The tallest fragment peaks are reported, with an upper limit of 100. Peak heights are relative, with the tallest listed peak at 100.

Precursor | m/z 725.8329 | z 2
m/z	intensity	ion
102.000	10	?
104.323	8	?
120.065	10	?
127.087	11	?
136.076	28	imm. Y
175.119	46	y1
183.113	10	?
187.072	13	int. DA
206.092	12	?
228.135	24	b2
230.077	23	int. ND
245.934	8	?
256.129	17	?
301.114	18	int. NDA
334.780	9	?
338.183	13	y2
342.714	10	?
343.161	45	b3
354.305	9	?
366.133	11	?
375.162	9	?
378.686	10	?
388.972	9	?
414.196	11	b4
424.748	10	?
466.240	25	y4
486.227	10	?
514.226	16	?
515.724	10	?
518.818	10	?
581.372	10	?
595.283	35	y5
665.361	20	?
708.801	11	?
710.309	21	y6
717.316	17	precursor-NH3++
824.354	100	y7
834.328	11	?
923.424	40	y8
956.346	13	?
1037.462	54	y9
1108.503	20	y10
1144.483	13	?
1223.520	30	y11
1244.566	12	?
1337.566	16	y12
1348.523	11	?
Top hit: INDANVNDEGAYR
Chance of being right: 99%
Modified residues: none
Calculated mass: 1449.6484 Da
Share of listed intensity explained: 65%
Cleavages seen: 11 of 12
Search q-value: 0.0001
Precursor neutral mass: 1449.651 Da
Stretches of unproven order: G10-A11

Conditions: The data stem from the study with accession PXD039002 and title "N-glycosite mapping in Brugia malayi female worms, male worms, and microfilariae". Sample from Brugia malayi. The study maps N-linked glycosylation sites across the proteome of the filarial parasite Brugia malayi at three host stages: adult female worms, adult male worms and microfilariae. Tryptic peptides were deglycosylated with PNGase F in 18O water, either without enrichment (total) or after Fbs1-GYR enrichment of N-glycopeptides. Each stage sample was a pooled lysate analysed in technical triplicate. Sample conditions: material: whole worms; time: adult male; treatment: PNGase F deglycosylation in 18O water; extract: total tryptic peptides (no enrichment). Proteins were cut into peptides with trypsin. Data acquired on Q Exactive.